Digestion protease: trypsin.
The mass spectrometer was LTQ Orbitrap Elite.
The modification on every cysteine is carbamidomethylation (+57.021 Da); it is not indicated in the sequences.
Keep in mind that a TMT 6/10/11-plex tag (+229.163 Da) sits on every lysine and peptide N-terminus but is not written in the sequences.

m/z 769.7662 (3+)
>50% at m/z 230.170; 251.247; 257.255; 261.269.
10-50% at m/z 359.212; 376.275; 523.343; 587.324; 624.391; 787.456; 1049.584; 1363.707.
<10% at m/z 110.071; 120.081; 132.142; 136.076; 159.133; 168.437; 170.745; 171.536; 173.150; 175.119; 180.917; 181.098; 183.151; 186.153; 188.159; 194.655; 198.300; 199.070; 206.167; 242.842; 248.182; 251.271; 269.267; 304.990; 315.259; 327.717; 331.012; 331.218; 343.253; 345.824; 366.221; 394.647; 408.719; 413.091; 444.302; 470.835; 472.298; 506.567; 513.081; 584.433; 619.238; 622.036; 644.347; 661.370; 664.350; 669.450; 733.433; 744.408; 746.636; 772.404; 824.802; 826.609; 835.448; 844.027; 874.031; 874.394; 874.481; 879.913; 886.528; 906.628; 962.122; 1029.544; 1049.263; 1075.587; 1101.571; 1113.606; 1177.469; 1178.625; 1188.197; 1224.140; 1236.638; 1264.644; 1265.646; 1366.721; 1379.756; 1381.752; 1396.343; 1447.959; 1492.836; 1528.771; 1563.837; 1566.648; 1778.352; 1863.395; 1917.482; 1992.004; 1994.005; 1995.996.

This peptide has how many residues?
Residue count: 13.

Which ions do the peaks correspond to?
whole tag 230.170, y4 787.456, b3 587.324, y3 624.391, y2 523.343, y6 1049.584, b1 359.212, y1 376.275, y7 1178.625, a1 331.218, y5 886.528, b4 644.347, b5 772.404, Y immonium 136.076, F immonium 120.081, b2 472.298, a5 744.408, a2 444.302

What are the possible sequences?
ELDGQKEYVYTFK 99%

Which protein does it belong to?
Neurofilament medium polypeptide (Neurofilament 3) (MGAL_10B066059, A0A8B6BJC2), residues 632 to 644.

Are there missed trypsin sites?
Missed sites: 1, after K6.

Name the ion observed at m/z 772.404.
m/z 772.404, ion b5, the first 5 residues (ELDGQ), charge 1+.

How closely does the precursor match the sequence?
From the calculated m/z, 769.7662, an error of 0.0 ppm follows.